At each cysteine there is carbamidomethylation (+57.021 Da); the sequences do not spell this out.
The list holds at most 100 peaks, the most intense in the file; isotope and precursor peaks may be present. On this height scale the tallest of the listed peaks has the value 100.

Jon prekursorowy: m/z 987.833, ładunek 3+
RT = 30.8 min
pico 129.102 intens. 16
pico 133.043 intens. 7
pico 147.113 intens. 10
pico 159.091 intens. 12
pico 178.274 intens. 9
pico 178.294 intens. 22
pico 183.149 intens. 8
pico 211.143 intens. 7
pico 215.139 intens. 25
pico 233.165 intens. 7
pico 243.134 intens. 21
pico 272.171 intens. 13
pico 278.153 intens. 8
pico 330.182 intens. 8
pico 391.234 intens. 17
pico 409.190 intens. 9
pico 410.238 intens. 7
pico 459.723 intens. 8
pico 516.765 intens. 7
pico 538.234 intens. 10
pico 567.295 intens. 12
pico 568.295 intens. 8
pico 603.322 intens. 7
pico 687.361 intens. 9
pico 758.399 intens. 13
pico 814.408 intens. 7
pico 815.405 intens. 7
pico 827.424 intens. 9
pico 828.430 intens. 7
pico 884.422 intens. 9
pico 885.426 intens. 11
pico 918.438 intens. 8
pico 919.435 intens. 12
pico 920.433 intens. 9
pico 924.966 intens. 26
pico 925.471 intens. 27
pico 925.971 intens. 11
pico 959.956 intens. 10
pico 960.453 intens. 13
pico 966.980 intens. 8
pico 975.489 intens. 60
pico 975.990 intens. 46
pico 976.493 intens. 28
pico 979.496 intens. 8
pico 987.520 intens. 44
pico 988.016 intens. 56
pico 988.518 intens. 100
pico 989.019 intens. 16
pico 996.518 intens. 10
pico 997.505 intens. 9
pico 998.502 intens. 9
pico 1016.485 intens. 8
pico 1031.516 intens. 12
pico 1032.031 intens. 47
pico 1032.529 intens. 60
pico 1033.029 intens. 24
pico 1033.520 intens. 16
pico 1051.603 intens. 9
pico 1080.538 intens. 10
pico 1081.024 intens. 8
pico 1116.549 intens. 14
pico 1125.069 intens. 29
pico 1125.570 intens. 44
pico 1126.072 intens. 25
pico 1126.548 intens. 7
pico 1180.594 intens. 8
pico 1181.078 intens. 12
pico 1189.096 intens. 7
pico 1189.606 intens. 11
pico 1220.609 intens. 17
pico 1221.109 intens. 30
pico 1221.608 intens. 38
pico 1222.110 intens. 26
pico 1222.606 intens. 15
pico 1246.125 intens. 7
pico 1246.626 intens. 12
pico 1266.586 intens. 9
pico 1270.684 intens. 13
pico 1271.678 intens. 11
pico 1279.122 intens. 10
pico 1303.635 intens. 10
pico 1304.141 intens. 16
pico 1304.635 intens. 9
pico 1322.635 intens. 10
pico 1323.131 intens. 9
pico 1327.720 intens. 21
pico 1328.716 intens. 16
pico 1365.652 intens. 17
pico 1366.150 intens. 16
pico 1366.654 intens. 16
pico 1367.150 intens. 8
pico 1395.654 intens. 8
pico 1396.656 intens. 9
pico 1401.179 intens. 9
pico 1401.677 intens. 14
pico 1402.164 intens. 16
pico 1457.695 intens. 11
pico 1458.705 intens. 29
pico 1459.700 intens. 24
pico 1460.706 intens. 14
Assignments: 975.489 -> y18++, 1032.529 -> y19++ isotope, 1032.031 -> y19++, 975.990 -> y18++ isotope, 1125.570 -> y20++ isotope, 1125.069 -> y20++, 976.493 -> y18++ 2nd isotope, 925.471 -> y17++ isotope, 924.966 -> y17++, 1126.072 -> y20++ 2nd isotope, 215.139 -> a2+, 1033.029 -> y19++ 2nd isotope, 243.134 -> b2+, 129.102 -> y1-H2O+, 1304.141 -> y23++ isotope, 1116.549 -> y20-NH3++, 1246.626 -> y22++ isotope, 159.091 -> imm. W, 925.971 -> y17++ 2nd isotope, 1189.606 -> y21++ isotope, 1303.635 -> y23++, 538.234 -> y4+, 147.113 -> y1+, 1304.635 -> y23++ 2nd isotope, 1266.586 -> b11-H2O+, 409.190 -> y3+, 278.153 -> y2+, 966.980 -> y18-NH3++, 1180.594 -> y21-NH3++, 1189.096 -> y21++, 1246.125 -> y22++
Rank 1: ELLDNQWLTGNTLSSARPTNVLEMMK, probability 0.99
Mods: none; Chemical formula: C127H209N35O42S2; Theoretical neutral mass: 2960.4736 Da; Explained intensity: 39%; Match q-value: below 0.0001; Observed mass: 2960.477 Da
Probably mixed in: VGSKSEVACLLASSDPLAQISEDKPYAELWMGTHPR/4 at m/z 986.49, with 272.171 -> y2+, 567.295 -> y5+, 687.361 -> b7+, 758.399 -> b8+, 884.422 -> y7+, 918.438 -> b9+, 997.505 -> y8+, 1031.516 -> b10+, 1126.548 -> y9+, 1457.695 -> y12+

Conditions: The biological material was derived from Mus musculus. Protease: trypsin. Instrument: LTQ Orbitrap Elite, HCD.